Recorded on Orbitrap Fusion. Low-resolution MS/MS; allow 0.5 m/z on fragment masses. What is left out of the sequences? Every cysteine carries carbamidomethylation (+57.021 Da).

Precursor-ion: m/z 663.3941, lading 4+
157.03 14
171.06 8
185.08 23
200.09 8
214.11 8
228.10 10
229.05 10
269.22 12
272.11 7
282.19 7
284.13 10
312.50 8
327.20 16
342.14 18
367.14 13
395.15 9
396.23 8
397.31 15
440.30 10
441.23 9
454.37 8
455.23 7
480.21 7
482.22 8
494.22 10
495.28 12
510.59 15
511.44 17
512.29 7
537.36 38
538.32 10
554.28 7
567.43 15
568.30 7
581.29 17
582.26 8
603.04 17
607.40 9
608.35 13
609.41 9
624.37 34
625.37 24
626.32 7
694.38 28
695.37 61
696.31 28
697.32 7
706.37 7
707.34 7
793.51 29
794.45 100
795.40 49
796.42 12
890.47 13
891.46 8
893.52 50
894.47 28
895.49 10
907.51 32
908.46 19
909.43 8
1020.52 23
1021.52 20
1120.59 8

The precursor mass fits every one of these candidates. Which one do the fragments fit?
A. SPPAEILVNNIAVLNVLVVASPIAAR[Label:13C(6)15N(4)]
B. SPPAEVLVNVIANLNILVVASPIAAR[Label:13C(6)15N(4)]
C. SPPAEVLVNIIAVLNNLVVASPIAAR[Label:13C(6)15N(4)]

C, namely SPPAEVLVNIIAVLNNLVVASPIAAR[Label:13C(6)15N(4)]. b and y ions with a match: 13 for A, 17 for B and 19 for C.

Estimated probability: 0.98
Explained peaks: 327.20 is y3, 440.30 is y4, 537.36 is y5, 269.22 is y5^2+, 624.37 is y6, 695.37 is y7, 794.45 is y8, 893.52 is y9, 1120.59 is y11, 282.19 is b3, 482.22 is b5, 581.29 is b6, 694.38 is b7, 793.51 is b8, 907.51 is b9, 1020.52 is b10, 603.04 is b12^2+, 890.47 is b9-NH3, 157.03 is a2, 185.08 is y1 or b2, 538.32 is y5 iso1, 582.26 is b6 iso1, 696.31 is y7 iso1, 795.40 is y8 iso1, 891.46 is b9-NH3 iso1, 894.47 is y9 iso1, 908.46 is b9 iso1